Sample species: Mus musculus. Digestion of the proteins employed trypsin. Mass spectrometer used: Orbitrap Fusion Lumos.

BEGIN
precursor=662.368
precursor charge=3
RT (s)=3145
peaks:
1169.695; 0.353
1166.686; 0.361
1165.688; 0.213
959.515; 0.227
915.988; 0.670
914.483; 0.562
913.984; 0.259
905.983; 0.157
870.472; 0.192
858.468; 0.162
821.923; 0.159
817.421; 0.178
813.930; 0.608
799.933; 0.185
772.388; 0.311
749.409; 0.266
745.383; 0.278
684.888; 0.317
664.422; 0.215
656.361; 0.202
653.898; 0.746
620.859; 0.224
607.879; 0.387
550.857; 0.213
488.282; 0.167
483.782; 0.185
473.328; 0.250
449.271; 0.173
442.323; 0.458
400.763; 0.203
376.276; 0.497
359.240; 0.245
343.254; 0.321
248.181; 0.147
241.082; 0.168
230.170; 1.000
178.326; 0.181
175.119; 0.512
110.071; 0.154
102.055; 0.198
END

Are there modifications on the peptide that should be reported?
Yes. Mods: a TMT 6/10/11-plex tag on the N-terminus and deamidation on Q7.

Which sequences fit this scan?
(tmt)-LVPSRDQ(deam)TLQEELAR
Probability correct: 98%

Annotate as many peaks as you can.
102.055: E immonium
175.119: y1
230.170: whole tag
343.254: b1
359.240: y3
442.323: b2
449.271: b6²⁺
488.282: y4
620.859: b9²⁺
656.361: parent-H2O³⁺
684.888: b10²⁺
745.383: y6
749.409: b11²⁺
772.388: y13²⁺
813.930: b12²⁺
821.923: y14²⁺
858.468: y7
870.472: b13²⁺
905.983: b14²⁺
959.515: y8

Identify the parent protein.
Alpha-actinin-3 (Actn3, O88990), residues 623 to 637.